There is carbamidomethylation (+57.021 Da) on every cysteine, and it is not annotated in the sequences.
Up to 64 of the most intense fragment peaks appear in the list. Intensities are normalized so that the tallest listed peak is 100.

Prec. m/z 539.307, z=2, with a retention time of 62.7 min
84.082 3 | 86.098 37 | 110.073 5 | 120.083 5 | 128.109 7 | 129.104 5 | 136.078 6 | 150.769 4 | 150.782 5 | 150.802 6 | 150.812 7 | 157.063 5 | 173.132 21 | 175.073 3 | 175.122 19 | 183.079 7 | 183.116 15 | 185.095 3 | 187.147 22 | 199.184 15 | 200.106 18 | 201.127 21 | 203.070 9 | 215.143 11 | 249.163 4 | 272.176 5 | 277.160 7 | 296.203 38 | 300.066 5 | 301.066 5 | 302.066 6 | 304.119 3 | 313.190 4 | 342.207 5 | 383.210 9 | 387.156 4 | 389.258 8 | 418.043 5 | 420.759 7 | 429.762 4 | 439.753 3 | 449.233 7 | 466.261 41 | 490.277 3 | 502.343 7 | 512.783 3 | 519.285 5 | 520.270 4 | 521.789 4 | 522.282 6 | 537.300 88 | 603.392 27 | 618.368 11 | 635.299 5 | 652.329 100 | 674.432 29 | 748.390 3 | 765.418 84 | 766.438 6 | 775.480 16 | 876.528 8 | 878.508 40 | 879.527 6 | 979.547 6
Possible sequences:
- AQLFTQITR (confidence 95%)
Modified residues: none; Monoisotopic mass: 1076.5978 Da; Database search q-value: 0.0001; Precursor neutral mass: 1076.599 Da
Peak annotations: 175.12 -> y1, 389.26 -> y3, 618.37 -> y5, 765.42 -> y6, 383.21 -> y6^2, 878.51 -> y7, 439.75 -> y7^2, 200.11 -> b2, 313.19 -> b3, 748.39 -> y6-17, 183.08 -> b2-17, 86.10 -> imm(L/I), 120.08 -> imm(F)

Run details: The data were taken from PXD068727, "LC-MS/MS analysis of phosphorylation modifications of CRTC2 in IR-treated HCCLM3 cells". organism=Homo sapiens. Proteolysis was carried out with trypsin. Fragment spectra were generated by HCD and measured on Orbitrap Eclipse.